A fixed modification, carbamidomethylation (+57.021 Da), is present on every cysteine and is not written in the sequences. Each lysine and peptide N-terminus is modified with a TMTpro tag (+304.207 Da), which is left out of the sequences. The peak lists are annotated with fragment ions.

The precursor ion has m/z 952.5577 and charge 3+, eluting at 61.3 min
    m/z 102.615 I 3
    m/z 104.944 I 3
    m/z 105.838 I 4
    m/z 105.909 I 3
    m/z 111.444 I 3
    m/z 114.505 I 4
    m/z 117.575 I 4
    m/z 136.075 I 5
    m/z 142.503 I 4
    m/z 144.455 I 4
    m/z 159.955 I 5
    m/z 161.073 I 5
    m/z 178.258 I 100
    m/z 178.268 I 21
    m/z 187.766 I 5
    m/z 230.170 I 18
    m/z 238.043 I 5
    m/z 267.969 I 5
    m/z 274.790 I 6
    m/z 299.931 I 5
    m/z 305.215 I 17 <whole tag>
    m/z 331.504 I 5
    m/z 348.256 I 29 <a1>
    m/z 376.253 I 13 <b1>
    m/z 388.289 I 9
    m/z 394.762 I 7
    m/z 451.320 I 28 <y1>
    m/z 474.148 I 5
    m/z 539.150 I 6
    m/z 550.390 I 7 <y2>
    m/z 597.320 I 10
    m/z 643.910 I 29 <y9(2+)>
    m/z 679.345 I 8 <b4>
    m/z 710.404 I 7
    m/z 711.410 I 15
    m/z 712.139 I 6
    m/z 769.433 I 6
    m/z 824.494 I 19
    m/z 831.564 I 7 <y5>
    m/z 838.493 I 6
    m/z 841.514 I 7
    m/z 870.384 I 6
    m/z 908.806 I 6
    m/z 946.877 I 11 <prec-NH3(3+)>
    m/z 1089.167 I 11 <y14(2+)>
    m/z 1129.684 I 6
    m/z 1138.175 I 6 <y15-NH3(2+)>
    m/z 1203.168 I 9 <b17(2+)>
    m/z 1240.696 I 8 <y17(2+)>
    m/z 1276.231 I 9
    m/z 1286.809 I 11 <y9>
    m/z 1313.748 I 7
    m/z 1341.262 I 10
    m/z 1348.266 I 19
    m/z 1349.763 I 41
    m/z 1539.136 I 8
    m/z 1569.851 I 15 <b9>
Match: AMGDTEIKDGERLPLAVK
Estimated confidence: 90%
Alternatives: none in contention
PTMs: only the fixed ones
Precursor error: +3.7 ppm
Bonds covered: 6 of 17
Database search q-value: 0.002
From protein: Coatomer subunit beta' (Copb2, O55029)
Position in protein: 329-346
Protein's organism: Mus musculus
Neutral mass: 2854.651 Da
Residues whose order the peaks leave open: M2-D4, T5-D9, G10-L13, P14-A16

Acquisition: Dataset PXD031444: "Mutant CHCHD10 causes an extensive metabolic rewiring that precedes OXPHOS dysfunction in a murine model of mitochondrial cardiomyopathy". The sample was prepared from Mus musculus. Sample conditions: material: heart. Proteolysis was carried out with trypsin. Acquisition: HCD on Orbitrap Fusion Lumos.